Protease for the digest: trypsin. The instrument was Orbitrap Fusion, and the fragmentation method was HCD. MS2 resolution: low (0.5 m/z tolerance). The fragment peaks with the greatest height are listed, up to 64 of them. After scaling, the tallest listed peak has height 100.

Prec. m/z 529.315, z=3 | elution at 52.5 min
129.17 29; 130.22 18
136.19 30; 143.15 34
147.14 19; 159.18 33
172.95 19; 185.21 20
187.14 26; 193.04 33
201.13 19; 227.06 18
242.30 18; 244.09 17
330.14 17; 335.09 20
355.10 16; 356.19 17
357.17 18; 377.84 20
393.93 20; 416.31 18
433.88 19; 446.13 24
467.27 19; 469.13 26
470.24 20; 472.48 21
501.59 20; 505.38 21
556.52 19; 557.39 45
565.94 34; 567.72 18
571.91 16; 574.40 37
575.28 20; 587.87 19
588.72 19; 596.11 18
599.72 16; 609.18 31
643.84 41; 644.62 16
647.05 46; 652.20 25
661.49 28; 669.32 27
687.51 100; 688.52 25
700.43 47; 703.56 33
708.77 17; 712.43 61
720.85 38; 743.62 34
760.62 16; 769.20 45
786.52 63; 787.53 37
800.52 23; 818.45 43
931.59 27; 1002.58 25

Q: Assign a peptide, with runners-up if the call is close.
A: RLTTQSLVIQDALK
Est. probability: 0.98
Other candidates: nothing close

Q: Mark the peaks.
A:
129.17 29 a1 or y1-H2O; 130.22 18 ?
136.19 30 ?; 143.15 34 ?
147.14 19 y1; 159.18 33 ?
172.95 19 ?; 185.21 20 ?
187.14 26 ?; 193.04 33 ?
201.13 19 ?; 227.06 18 ?
242.30 18 a2 or y2-H2O; 244.09 17 ?
330.14 17 ?; 335.09 20 ?
355.10 16 ?; 356.19 17 ?
357.17 18 ?; 377.84 20 ?
393.93 20 y7²⁺; 416.31 18 ?
433.88 19 ?; 446.13 24 ?
467.27 19 ?; 469.13 26 ?
470.24 20 ?; 472.48 21 b4
501.59 20 ?; 505.38 21 ?
556.52 19 ?; 557.39 45 ?
565.94 34 ?; 567.72 18 ?
571.91 16 ?; 574.40 37 y5
575.28 20 ?; 587.87 19 ?
588.72 19 ?; 596.11 18 ?
599.72 16 ?; 609.18 31 ?
643.84 41 ?; 644.62 16 ?
647.05 46 ?; 652.20 25 ?
661.49 28 ?; 669.32 27 ?
687.51 100 y6; 688.52 25 y6 isotope
700.43 47 ?; 703.56 33 ?
708.77 17 ?; 712.43 61 ?
720.85 38 b13²⁺; 743.62 34 ?
760.62 16 ?; 769.20 45 ?
786.52 63 y7; 787.53 37 y7 isotope
800.52 23 b7; 818.45 43 ?
931.59 27 ?; 1002.58 25 ?

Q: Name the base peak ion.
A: Assignment for m/z 687.51: y6, i.e. the last 6 residues (IQDALK), charge 1+.